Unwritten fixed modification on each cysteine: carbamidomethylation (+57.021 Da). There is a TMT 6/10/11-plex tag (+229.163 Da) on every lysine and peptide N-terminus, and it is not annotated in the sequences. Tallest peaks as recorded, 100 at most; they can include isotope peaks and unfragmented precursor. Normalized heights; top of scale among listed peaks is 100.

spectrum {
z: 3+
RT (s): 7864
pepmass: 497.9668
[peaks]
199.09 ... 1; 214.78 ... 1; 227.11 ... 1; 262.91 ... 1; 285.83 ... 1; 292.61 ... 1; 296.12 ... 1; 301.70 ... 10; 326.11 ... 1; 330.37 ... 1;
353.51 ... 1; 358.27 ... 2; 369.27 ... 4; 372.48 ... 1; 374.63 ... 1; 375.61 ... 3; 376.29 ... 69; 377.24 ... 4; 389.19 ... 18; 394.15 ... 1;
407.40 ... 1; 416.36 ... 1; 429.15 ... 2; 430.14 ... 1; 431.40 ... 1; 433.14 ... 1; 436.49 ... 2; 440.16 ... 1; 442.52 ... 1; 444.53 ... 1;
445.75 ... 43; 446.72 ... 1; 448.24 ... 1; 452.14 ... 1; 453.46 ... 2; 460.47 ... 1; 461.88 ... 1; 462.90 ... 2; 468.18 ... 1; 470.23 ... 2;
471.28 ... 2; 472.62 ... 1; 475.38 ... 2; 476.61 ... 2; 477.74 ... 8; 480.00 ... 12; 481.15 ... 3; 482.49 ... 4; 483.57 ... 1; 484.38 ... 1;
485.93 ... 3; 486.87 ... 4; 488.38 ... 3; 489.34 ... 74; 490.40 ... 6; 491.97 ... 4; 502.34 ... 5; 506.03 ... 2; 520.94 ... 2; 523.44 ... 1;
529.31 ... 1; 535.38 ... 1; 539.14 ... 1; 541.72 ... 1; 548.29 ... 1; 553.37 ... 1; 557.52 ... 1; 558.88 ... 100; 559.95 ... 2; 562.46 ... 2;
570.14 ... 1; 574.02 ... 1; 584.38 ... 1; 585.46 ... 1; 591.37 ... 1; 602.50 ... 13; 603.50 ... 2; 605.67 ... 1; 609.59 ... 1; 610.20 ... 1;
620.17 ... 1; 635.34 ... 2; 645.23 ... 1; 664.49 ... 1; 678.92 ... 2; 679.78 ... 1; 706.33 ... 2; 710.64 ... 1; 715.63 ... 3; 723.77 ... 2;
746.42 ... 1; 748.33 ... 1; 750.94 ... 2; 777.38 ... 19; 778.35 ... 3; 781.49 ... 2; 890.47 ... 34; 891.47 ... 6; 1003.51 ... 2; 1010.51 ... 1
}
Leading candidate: DVM(+15.99)DALILK
Probability: 99%
Modified residues: oxidation on M3
Elemental formula: C61[13C]8H120N12[15N]2O19S
Bonds covered: 5 of 8
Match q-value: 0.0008
Species: Homo sapiens
Fragment matches:
b8++: 558.88
y2: 489.34
y1: 376.29
b6++: 445.75
b6: 890.47
b5: 777.38
b5++: 389.19
y3: 602.50
y3++: 301.70
b6 13C: 891.47
y2 13C: 490.40
b7++: 502.34
y1 13C: 377.24
precursor-H2O+++: 491.97
b5 13C: 778.35
y4: 715.63
b4: 706.33
y2-H2O: 471.28
y3 13C: 603.50

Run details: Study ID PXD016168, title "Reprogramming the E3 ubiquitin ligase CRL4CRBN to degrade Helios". The sample was sourced from Homo sapiens. Sample details: run type: fraction series; strain: Jurkat; material: cells; health: T-cell acute lymphoblastic leukemia cell line; time: 4 hours; tmt channels: vehicle (DMSO) x3, ALV1 1 µM, ALV2 1 µM; fraction: 7. Protease: trypsin. Instrument: Orbitrap Fusion Lumos (fragmentation by CID). Fragment masses are of low resolution, good to about 0.5 m/z.